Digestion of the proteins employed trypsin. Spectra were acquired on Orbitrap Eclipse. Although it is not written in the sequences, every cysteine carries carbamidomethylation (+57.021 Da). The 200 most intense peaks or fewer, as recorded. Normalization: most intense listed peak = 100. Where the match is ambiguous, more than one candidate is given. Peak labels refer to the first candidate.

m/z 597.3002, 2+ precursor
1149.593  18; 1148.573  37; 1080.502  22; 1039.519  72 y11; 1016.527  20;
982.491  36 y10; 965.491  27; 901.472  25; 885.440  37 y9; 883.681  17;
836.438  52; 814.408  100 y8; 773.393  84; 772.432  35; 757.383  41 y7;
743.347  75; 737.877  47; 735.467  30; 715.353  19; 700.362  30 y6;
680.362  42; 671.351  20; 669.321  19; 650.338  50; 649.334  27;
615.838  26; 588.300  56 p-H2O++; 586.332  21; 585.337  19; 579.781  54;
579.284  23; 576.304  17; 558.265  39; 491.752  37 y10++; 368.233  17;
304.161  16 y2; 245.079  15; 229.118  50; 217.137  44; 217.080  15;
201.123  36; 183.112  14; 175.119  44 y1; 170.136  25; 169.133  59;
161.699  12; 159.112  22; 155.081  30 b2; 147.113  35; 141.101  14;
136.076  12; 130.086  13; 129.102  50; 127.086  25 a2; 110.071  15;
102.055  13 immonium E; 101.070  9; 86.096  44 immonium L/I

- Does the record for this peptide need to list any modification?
  No reportable modification.

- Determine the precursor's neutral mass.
  The calculation (m/z − 1.00728) × 2 returns 1192.586 Da.

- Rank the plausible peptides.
  GPGPAGGPLGEER (confidence 99%)

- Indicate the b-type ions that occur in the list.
  b2.

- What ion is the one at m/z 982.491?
  At m/z 982.491 the ion is y10, which denotes the last 10 residues (PAGGPLGEER), charge 1+.